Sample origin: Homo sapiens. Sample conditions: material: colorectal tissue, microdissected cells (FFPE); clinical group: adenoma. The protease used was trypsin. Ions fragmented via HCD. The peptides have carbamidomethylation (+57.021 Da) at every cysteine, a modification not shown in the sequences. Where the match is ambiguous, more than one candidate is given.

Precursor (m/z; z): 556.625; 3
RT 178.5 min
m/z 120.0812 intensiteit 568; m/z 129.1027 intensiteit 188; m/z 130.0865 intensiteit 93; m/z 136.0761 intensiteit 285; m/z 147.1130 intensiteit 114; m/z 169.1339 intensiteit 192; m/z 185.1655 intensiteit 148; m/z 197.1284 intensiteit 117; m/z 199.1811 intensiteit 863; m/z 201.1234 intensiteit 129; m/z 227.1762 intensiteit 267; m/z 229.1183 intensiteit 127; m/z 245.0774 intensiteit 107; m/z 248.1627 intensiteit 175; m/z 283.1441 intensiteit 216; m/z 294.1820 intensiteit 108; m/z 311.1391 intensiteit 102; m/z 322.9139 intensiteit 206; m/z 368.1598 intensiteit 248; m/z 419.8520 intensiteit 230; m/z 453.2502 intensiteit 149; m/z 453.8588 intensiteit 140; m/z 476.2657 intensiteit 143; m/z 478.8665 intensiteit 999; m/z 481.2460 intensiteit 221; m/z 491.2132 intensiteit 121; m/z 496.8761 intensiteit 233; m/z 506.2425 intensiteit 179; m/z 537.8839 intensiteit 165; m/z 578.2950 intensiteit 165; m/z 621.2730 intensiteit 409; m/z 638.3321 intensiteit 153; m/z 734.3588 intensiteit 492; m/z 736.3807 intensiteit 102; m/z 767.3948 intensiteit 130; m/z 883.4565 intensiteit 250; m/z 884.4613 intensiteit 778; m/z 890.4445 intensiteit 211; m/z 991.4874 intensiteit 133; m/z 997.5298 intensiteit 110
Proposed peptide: FYGIPVTGVLDEETK
Probability: 0.99
Bonds covered: 11 of 14 | Protein match: Matrix metalloproteinase-15 (MMP15, P51511) | Protein positions: 89-103 | Taxon: Homo sapiens | Observed mass: 1666.853 Da
Interpreted peaks:
m/z 120.0812 intensiteit 568 = imm(F); m/z 129.1027 intensiteit 188 = y1-18; m/z 130.0865 intensiteit 93 = y1-17; m/z 136.0761 intensiteit 285 = imm(Y); m/z 147.1130 intensiteit 114 = y1; m/z 169.1339 intensiteit 192 = n/a; m/z 185.1655 intensiteit 148 = n/a; m/z 197.1284 intensiteit 117 = n/a; m/z 199.1811 intensiteit 863 = n/a; m/z 201.1234 intensiteit 129 = n/a; m/z 227.1762 intensiteit 267 = n/a; m/z 229.1183 intensiteit 127 = n/a; m/z 245.0774 intensiteit 107 = n/a; m/z 248.1627 intensiteit 175 = y2; m/z 283.1441 intensiteit 216 = a2; m/z 294.1820 intensiteit 108 = n/a; m/z 311.1391 intensiteit 102 = b2; m/z 322.9139 intensiteit 206 = n/a; m/z 368.1598 intensiteit 248 = b3; m/z 419.8520 intensiteit 230 = n/a; m/z 453.2502 intensiteit 149 = a4; m/z 453.8588 intensiteit 140 = n/a; m/z 476.2657 intensiteit 143 = n/a; m/z 478.8665 intensiteit 999 = n/a; m/z 481.2460 intensiteit 221 = b4; m/z 491.2132 intensiteit 121 = n/a; m/z 496.8761 intensiteit 233 = n/a; m/z 506.2425 intensiteit 179 = y4; m/z 537.8839 intensiteit 165 = n/a; m/z 578.2950 intensiteit 165 = b5; m/z 621.2730 intensiteit 409 = y5; m/z 638.3321 intensiteit 153 = n/a; m/z 734.3588 intensiteit 492 = y6; m/z 736.3807 intensiteit 102 = n/a; m/z 767.3948 intensiteit 130 = n/a; m/z 883.4565 intensiteit 250 = n/a; m/z 884.4613 intensiteit 778 = n/a; m/z 890.4445 intensiteit 211 = y8; m/z 991.4874 intensiteit 133 = y9; m/z 997.5298 intensiteit 110 = n/a